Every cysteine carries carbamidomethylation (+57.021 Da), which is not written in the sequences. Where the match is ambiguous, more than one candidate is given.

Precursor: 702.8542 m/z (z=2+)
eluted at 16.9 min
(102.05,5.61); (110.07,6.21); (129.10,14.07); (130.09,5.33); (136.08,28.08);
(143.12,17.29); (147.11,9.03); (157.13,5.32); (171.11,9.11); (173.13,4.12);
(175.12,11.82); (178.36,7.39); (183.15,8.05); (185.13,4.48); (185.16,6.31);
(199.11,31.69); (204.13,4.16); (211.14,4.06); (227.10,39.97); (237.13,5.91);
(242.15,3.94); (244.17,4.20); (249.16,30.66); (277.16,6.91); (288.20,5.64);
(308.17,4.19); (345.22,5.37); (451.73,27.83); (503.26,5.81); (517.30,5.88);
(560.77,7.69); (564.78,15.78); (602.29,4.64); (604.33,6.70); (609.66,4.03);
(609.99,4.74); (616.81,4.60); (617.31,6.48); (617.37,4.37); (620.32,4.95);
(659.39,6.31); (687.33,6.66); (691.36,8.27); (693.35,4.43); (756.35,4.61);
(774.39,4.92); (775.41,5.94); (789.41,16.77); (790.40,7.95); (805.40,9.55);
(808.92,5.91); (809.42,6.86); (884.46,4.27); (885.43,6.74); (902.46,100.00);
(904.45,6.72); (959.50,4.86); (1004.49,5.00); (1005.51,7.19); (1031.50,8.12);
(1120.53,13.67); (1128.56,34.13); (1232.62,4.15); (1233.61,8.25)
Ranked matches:
  YLPEPNSSGLAEK	99%
PTMs: none
Explained intensity: 67%
Cleavages seen: 8 of 12
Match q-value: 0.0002
Source protein: ATP-dependent DNA helicase YoaA (VC_1990, Q9KQK8)
Protein's organism: Vibrio cholerae
Order not shown by the fragments: Y1-L2, G9-E12
Peak annotations:
(102.05,5.61) [E immonium]; (110.07,6.21) [none]; (129.10,14.07) [y1-H2O]; (130.09,5.33) [y1-NH3]; (136.08,28.08) [Y immonium];
(143.12,17.29) [internal GL-CO]; (147.11,9.03) [y1]; (157.13,5.32) [internal LA-CO]; (171.11,9.11) [internal GL]; (173.13,4.12) [none];
(175.12,11.82) [none]; (178.36,7.39) [none]; (183.15,8.05) [internal LP-CO]; (185.13,4.48) [internal LA]; (185.16,6.31) [none];
(199.11,31.69) [internal PE-CO]; (204.13,4.16) [none]; (211.14,4.06) [internal LP]; (227.10,39.97) [internal PE]; (237.13,5.91) [none];
(242.15,3.94) [internal GLA]; (244.17,4.20) [none]; (249.16,30.66) [a2]; (277.16,6.91) [b2]; (288.20,5.64) [none];
(308.17,4.19) [none]; (345.22,5.37) [none]; (451.73,27.83) [y9^2+]; (503.26,5.81) [b4]; (517.30,5.88) [y5];
(560.77,7.69) [none]; (564.78,15.78) [y11^2+]; (602.29,4.64) [none]; (604.33,6.70) [y6]; (609.66,4.03) [none];
(609.99,4.74) [none]; (616.81,4.60) [none]; (617.31,6.48) [none]; (617.37,4.37) [none]; (620.32,4.95) [none];
(659.39,6.31) [none]; (687.33,6.66) [none]; (691.36,8.27) [y7]; (693.35,4.43) [none]; (756.35,4.61) [none];
(774.39,4.92) [none]; (775.41,5.94) [none]; (789.41,16.77) [none]; (790.40,7.95) [none]; (805.40,9.55) [y8];
(808.92,5.91) [none]; (809.42,6.86) [none]; (884.46,4.27) [y9-H2O]; (885.43,6.74) [y9-NH3]; (902.46,100.00) [y9];
(904.45,6.72) [none]; (959.50,4.86) [none]; (1004.49,5.00) [none]; (1005.51,7.19) [none]; (1031.50,8.12) [y10];
(1120.53,13.67) [none]; (1128.56,34.13) [y11]; (1232.62,4.15) [none]; (1233.61,8.25) [none]

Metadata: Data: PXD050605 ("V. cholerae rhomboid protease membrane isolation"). Sample origin: Vibrio cholerae O1 biovar El Tor str. N16961. Sample details: strain: N16961; material: membrane fraction; fraction: gel band 10. Digestion protease: trypsin. The peptides were measured on Orbitrap Fusion Lumos.